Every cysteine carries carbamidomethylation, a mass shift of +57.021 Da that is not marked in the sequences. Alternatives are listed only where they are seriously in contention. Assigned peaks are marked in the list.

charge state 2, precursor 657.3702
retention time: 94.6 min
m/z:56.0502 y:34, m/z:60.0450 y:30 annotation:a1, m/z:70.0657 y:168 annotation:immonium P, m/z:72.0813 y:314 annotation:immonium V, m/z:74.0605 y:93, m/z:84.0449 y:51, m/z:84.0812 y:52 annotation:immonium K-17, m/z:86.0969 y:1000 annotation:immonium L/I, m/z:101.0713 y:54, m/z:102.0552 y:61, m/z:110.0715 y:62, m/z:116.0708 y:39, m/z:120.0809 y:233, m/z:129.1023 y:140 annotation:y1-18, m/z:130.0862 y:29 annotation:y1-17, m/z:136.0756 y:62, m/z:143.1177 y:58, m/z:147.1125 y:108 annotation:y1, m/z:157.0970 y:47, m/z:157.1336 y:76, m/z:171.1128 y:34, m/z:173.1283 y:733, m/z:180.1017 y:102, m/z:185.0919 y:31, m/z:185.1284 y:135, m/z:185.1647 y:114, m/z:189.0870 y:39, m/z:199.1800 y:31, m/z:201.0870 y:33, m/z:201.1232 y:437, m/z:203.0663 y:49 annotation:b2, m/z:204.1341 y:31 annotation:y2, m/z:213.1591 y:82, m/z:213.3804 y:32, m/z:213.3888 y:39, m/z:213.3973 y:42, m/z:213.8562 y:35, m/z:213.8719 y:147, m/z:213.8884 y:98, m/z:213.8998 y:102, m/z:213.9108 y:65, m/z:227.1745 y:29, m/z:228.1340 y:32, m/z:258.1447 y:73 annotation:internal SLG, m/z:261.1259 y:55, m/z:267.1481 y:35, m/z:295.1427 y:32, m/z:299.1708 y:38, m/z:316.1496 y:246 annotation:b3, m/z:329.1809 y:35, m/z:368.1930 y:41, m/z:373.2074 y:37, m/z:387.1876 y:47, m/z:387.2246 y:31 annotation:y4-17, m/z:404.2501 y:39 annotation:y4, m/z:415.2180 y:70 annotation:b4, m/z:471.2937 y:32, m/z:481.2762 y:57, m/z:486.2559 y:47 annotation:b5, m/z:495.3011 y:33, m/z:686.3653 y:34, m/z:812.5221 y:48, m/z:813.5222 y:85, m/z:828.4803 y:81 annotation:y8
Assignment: SDLVAPDLVSLGK - 99%
Modified residues: none
Molecular formula: C58H100N14O20
Calculated monoisotopic mass: 1312.7238 Da
Error: +1.5 ppm
Cleavages seen: 7 of 12
From protein: Haloacid dehalogenase, type II (CNAG_04470, J9VZK7)
Position in protein: 222-234
Order not fixed by the main ion series: S1-D2, P6-V9, S10-L11

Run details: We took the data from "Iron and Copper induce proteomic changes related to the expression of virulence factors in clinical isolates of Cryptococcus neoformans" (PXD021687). Sample source (organism): Cryptococcus neoformans VNI. Conditions of this sample: strain: clinical isolate 2807 (VNI); material: cytoplasmic protein extract of yeast cells; medium: minimal medium. Cleavage enzyme: trypsin. MS used: Q Exactive HF.